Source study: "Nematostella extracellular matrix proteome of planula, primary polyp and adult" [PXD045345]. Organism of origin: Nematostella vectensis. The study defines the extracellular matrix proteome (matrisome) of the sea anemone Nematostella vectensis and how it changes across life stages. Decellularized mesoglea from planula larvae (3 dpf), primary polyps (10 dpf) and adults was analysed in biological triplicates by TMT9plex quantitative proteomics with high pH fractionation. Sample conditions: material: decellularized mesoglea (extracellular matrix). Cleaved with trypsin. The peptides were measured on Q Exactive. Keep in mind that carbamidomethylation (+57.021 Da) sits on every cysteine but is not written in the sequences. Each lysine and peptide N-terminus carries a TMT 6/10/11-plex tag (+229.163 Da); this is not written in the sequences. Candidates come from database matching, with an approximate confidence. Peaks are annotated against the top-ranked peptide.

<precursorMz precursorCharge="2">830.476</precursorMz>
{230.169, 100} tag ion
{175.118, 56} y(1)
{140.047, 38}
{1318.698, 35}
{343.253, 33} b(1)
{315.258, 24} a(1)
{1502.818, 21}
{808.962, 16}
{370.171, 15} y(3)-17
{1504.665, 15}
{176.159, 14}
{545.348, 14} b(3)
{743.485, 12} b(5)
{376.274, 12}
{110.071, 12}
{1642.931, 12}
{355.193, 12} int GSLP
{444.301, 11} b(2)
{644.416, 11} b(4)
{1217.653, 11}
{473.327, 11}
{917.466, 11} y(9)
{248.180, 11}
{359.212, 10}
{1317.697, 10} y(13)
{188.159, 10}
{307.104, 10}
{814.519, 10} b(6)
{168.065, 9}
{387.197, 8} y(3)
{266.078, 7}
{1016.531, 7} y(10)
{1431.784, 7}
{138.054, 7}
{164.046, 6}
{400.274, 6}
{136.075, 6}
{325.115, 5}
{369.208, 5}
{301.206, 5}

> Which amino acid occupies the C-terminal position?
The residue is arginine (R).

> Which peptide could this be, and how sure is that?
ITTVVATTGSLPDR
Posterior probability: 0.99
Other possibilities: none